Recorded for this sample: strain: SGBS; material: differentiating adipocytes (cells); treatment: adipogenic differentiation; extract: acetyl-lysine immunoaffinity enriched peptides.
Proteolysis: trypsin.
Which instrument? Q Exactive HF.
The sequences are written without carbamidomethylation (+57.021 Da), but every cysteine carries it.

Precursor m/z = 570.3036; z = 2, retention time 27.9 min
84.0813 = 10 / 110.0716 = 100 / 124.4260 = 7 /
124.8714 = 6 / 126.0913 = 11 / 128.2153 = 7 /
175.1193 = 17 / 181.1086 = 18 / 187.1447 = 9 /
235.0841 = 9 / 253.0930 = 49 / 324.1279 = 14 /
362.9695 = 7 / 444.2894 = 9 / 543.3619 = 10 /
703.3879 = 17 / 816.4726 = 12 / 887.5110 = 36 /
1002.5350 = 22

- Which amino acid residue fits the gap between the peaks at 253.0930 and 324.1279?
  For a gap of 71.0349, the match is alanine (A), with residue mass 71.0371.

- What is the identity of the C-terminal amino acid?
  R, arginine.

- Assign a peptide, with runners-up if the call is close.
    HDALCVVK[Acetyl]R (99%)

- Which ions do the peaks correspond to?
  110.0716 → immonium H
126.0913 → immonium K(ac)-NH3
175.1193 → y1
235.0841 → b2-H2O
253.0930 → b2
324.1279 → b3
444.2894 → y3
543.3619 → y4
703.3879 → y5
816.4726 → y6
887.5110 → y7
1002.5350 → y8